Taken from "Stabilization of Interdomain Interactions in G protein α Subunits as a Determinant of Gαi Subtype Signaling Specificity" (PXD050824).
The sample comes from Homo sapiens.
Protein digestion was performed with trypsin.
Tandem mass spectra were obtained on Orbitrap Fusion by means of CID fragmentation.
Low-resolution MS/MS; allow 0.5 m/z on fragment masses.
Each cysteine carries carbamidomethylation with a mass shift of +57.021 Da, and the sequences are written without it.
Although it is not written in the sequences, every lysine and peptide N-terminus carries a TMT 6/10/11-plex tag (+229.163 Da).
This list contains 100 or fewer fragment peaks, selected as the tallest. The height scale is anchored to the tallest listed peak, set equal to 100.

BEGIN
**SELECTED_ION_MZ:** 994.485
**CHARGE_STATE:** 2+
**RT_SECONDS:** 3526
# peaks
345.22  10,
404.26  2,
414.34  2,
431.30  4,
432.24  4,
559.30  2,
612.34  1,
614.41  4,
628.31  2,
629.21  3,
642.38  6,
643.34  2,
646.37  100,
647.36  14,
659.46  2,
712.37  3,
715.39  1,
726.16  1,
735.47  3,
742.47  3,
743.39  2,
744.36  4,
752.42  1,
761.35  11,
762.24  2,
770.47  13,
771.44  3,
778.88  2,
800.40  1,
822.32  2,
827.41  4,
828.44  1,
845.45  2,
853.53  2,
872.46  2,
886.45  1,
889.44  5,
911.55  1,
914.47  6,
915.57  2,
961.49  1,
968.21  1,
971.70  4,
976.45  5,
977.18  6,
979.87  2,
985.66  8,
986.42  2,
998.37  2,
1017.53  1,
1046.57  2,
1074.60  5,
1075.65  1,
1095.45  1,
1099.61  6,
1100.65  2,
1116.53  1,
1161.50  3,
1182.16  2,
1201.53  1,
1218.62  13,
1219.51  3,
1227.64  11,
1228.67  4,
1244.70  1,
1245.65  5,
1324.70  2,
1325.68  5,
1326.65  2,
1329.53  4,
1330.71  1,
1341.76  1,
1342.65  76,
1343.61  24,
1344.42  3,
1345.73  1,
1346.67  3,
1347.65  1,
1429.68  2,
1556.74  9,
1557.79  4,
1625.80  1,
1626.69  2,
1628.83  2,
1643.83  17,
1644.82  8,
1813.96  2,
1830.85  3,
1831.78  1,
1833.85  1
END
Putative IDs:
  DSPLQGSGQQN(+0.98)SQAGQR [near certain]
Molecular formula: C76[13C]4H131N26[15N]O32 | Calculated mass: 1986.9558 Da | Share of listed intensity explained: 85% | Bonds covered: 14 of 16 | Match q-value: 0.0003 | Species: Homo sapiens | Precursor neutral mass: 1986.955 Da | Order not fixed by the main ion series: P3-L4, G15-Q16
Ions assigned:
mz,ion
646.37,y6
1342.65,b11
1343.61,b11 iso1
1643.83,y16
647.36,y6 iso1
770.47,b5
1218.62,y12
1227.64,b10
761.35,y7
345.22,b1
1556.74,y15
985.66,prec-H2O 2+
1644.82,y16 iso1
914.47,b7
642.38,b4
1099.61,b9
1325.68,b11-NH3
1074.60,y10
889.44,y8
432.24,b2
1557.79,b13
1329.53,y13-NH3
1228.67,b10 iso1
827.41,b6
614.41,a4
971.70,b8
431.30,y4
744.36,y7-NH3
1161.50,y11
1219.51,y12 iso1
742.47,a5
1346.67,y13
771.44,b5 iso1
1324.70,b11-H2O
762.24,y7 iso1
1429.68,b12
822.32,y16 2+
778.88,y15 2+
1100.65,b9 iso1
1813.96,b16
404.26,a2
1326.65,b11-NH3 iso1
643.34,b4 iso1
1628.83,b14
559.30,y5
915.57,b7 iso1
828.44,b6 iso1
1347.65,y13 iso1
1075.65,y10 iso1
1330.71,y13-NH3 iso1